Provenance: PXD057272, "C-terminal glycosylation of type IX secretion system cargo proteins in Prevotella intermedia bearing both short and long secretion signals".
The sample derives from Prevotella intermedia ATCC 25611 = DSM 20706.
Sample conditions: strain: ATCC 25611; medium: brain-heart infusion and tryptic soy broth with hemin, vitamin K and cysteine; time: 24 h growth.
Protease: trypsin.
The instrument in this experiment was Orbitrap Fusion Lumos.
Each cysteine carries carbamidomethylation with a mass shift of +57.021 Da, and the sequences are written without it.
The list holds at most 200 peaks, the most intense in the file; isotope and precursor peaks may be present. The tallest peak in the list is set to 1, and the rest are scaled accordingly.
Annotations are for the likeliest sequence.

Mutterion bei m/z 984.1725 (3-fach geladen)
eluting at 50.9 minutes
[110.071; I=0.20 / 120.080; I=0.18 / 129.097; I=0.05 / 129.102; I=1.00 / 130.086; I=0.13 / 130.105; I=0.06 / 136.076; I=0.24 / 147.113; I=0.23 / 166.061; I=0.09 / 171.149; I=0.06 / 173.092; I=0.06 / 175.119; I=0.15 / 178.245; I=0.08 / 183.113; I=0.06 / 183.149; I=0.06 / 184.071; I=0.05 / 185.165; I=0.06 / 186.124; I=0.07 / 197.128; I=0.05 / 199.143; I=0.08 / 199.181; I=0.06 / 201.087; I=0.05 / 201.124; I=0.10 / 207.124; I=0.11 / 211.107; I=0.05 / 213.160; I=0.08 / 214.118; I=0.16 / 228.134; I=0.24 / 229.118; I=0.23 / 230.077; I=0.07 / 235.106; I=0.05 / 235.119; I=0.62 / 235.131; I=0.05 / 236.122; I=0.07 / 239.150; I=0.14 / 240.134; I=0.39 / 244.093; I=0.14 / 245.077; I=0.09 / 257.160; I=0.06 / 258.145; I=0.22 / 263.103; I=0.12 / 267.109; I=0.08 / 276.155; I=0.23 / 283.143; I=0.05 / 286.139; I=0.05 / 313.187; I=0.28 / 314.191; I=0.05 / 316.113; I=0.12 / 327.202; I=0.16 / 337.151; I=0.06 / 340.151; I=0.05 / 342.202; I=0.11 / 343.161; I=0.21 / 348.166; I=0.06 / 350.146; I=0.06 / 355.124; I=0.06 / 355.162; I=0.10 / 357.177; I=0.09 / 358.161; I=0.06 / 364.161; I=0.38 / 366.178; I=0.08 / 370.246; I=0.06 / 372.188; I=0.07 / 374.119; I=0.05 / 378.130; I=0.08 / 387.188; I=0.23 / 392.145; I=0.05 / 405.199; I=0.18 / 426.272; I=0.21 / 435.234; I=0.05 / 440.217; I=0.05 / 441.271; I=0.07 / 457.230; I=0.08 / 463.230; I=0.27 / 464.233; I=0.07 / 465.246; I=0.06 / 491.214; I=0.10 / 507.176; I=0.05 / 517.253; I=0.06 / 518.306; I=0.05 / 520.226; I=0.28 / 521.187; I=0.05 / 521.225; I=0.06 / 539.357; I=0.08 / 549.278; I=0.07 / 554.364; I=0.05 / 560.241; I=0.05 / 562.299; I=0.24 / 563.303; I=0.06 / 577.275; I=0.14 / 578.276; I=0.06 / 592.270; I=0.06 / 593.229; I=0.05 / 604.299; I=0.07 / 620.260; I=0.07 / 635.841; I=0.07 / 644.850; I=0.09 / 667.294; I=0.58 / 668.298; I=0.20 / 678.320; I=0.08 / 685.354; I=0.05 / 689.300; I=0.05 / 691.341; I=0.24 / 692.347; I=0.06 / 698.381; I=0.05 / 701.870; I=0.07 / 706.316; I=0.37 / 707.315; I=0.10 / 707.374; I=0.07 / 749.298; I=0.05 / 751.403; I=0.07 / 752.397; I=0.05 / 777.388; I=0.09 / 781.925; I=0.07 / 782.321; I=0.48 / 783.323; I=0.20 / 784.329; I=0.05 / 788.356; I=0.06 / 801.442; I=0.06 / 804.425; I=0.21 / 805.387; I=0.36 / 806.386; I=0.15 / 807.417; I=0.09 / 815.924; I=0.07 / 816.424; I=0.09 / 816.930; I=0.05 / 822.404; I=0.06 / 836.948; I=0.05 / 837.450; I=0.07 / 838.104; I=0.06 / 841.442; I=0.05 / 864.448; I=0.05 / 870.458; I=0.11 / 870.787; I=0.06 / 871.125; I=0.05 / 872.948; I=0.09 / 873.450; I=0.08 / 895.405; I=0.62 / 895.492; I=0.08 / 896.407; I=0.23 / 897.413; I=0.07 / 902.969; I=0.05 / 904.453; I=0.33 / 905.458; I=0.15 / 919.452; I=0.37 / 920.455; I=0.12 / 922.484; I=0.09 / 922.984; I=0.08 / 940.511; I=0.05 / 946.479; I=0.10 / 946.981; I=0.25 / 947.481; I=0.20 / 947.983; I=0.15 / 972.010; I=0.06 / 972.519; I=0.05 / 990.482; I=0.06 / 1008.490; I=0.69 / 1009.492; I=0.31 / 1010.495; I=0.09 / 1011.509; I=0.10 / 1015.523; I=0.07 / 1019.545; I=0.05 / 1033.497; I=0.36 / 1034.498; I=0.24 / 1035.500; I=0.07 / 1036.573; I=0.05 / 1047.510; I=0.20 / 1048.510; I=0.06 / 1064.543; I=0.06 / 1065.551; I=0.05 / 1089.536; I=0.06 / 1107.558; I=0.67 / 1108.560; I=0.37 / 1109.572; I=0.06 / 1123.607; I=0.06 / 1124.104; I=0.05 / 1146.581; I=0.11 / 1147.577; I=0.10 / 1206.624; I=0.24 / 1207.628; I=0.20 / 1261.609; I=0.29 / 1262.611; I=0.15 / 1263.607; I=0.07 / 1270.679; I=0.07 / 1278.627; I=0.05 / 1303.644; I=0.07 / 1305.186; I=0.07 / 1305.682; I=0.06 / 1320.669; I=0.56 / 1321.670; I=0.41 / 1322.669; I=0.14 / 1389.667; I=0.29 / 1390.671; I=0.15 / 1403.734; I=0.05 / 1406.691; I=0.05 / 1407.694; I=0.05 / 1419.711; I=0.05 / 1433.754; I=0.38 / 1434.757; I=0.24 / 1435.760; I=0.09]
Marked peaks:
110.071: immonium H
120.080: immonium F
129.102: y1-H2O
130.086: y1-NH3
130.105: y1-H2O isotope
147.113: y1
171.149: VV-CO internal
185.165: VI-CO internal
186.124: NV-CO internal
199.143: VV internal
201.124: EV-CO internal
207.124: PH-CO internal
211.107: b2-NH3
213.160: VI internal
214.118: NV internal
228.134: b2
229.118: EV internal
230.077: ND internal
235.106: DF-CO internal
235.119: PH internal
236.122: PH internal isotope
244.093: DQ internal
245.077: DE internal
257.160: QK internal
258.145: y2-H2O
263.103: DF internal
267.109: HE internal
276.155: y2
313.187: NVV internal
314.191: NVV internal isotope
327.202: INV internal
340.151: ELD-H2O internal
342.202: VEL internal
343.161: b3
348.166: HEV-H2O internal
350.146: DPH internal
357.177: LDQ internal
358.161: ELD internal
364.161: PHE internal
366.178: HEV internal
370.246: QKI internal
372.188: DQK internal
374.119: DEE internal
378.130: DFD internal
387.188: y3-H2O
392.145: FDE internal
405.199: y3
426.272: INVV internal
440.217: b4
441.271: VVEL internal
457.230: EVVE internal
463.230: PHEV internal
464.233: PHEV internal isotope
465.246: HEVV internal
491.214: LDFD internal
507.176: DFDE internal
517.253: b9 2+
520.226: y4
521.187: FDEE internal
521.225: y4 isotope
549.278: a5
562.299: PHEVV internal
563.303: PHEVV internal isotope
577.275: b5
578.276: b5 isotope
667.294: y5
668.298: y5 isotope
678.320: a6
691.341: PHEVVE internal
692.347: PHEVVE internal isotope
706.316: b6
707.315: b6 isotope
777.388: a7
782.321: y6
783.323: y6 isotope
784.329: y6 2nd isotope
788.356: b7-NH3
805.387: b7
806.386: b7 isotope
807.417: b14-NH3 2+
815.924: b14 2+
816.424: b14 2+ isotope
816.930: b14 2+ 2nd isotope
836.948: y14-NH3 2+
837.450: y14-NH3 2+ isotope
872.948: b15 2+
873.450: b15 2+ isotope
895.405: y7
896.407: y7 isotope
897.413: y7 2nd isotope
902.969: y15 2+
904.453: b8
905.458: b8 isotope
922.484: b16 2+
922.984: b16 2+ isotope
946.479: y24 3+
972.010: b17 2+
972.519: b17 2+ isotope
990.482: y8-H2O
1008.490: y8
1009.492: y8 isotope
1010.495: y8 2nd isotope
1015.523: y17-NH3 2+
1019.545: b18-H2O 2+
1033.497: b9
1034.498: b9 isotope
1035.500: b9 2nd isotope
1107.558: y9
1108.560: y9 isotope
1109.572: y9 2nd isotope
1146.581: b10
1147.577: b10 isotope
1206.624: y10
1207.628: y10 isotope
1261.609: b11
1262.611: b11 isotope
1263.607: b11 2nd isotope
1303.644: y11-NH3
1320.669: y11
1321.670: y11 isotope
1322.669: y11 2nd isotope
1389.667: b12
1390.671: b12 isotope
1433.754: y12
1434.757: y12 isotope
1435.760: y12 2nd isotope
Top candidate: INDPHEVVELDQKINVVILDFDEEK
Confidence: 0.99
Chemical formula: C131H208N32O45
Error: -0.5 ppm
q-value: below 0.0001
Neutral mass: 2949.496 Da